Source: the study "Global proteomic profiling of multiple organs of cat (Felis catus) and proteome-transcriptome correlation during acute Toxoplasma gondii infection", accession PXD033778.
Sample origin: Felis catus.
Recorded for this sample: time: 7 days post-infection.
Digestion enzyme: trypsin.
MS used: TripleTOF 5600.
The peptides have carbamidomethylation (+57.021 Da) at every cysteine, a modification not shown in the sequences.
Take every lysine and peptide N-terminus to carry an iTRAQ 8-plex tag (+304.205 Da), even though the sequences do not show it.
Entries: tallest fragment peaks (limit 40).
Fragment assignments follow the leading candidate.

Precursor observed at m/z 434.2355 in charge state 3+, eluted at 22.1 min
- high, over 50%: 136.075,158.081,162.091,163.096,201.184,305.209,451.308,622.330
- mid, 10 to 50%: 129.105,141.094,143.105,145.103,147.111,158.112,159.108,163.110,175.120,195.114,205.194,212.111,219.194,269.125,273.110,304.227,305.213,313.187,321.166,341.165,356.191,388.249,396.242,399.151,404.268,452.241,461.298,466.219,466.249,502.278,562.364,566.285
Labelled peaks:
175.120	y1
466.249	y4
622.330	y6
452.241	b1
566.285	b2
136.075	imm Y
305.213	tag ion
Likeliest peptide: M[+15.9949]NLGVGAYR
Confidence: 0.99
Modifications: oxidation on M1
Elemental formula: C49[13C]7H93N16[15N]O16S
Precursor error: -5.0 ppm
Protein match: Aspartate aminotransferase (GOT2, A0ABI7W0V2)
Organism: Felis catus
Measured neutral mass: 1299.685 Da
Order not shown by the fragments: G4-V5, G6-Y8